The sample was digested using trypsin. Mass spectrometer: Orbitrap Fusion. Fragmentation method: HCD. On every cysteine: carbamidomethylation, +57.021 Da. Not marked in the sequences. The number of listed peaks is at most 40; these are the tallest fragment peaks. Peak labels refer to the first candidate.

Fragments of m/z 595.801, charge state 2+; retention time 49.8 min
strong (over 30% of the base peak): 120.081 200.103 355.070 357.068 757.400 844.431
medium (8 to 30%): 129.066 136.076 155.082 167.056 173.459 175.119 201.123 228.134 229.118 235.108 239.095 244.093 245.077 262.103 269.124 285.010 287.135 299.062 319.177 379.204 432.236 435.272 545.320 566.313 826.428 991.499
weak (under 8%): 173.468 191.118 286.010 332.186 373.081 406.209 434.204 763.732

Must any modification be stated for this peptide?
No modifications to list.

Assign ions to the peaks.
y1+ 175.119 | y3+ 432.236 | y4+ 545.320 | y6+ 757.400 | y6++ 379.204 | y7+ 844.431 | y8+ 991.499 | b2+ 129.066 | b3+ 200.103 | b5+ 434.204 | y7-H2O+ 826.428 | a5+ 406.209 | int(DI-CO) 201.123 | int(DI) 229.118 | int(FS) 235.108 | F immonium 120.081

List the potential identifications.
AGAFSPDIAWR
How sure: firm

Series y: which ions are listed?
y1, y3, y4, y6, y7 and y8.

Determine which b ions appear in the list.
b2, b3 and b5.

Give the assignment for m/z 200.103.
The peak at m/z 200.103 is the ion b3+, which here means the first 3 residues (AGA), charge 1+.